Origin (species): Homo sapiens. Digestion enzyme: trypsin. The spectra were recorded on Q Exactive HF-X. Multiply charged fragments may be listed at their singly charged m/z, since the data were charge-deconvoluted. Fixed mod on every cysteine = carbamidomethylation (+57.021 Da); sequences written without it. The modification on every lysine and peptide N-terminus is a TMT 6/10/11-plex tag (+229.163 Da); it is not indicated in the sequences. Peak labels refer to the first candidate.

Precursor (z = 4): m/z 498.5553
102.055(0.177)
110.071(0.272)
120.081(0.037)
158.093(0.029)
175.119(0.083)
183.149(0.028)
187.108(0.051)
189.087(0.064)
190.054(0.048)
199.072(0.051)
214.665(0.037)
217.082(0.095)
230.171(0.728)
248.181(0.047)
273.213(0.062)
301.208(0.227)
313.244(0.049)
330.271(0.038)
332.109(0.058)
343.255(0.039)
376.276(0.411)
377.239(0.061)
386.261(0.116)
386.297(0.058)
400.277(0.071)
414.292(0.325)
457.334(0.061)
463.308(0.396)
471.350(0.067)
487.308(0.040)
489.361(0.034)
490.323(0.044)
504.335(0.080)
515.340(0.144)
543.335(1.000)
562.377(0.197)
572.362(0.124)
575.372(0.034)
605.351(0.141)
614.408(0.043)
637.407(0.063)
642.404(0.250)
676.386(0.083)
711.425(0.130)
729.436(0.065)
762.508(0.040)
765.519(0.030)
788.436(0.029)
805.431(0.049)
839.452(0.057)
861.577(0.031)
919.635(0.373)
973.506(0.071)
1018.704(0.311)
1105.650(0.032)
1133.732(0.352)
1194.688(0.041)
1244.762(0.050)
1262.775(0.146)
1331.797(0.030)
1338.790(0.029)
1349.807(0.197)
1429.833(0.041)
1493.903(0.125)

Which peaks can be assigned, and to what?
376.28: y1 +K, 463.31: y2 +S, 562.38: y3 +V, 919.64: y4 +K, 1018.70: y5 +V, 1133.73: y6 +D, 1262.78: y7 +E, 1349.81: y8 +S, 301.21: b1 +A, 414.29: b2 +L, 543.34: b3 +E, 642.40: b4 +V, 729.44: b5 +S, 973.51: b7 +ED, 1429.83: b9 +VK, 1244.76: y7-H2O, 1331.80: y8-H2O, 711.43: b5-H2O, 273.21: a1, 386.30: a2, 515.34: a3, 614.41: a4, 187.11: int. VS, 189.09: int. SE-CO, 199.07: int. SE-H2O, 217.08: int. SE, 332.11: int. SED, 457.33: int. VK, 572.36: int. DVK, 102.06: imm E, 230.17: tag ion

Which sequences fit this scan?
ALEVSEDVKVSK - 99%

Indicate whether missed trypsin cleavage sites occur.
The missed-cleavage count is 1, with no cut after K9.

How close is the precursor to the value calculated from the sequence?
Error in ppm: +0.1 (calculated m/z 498.5552).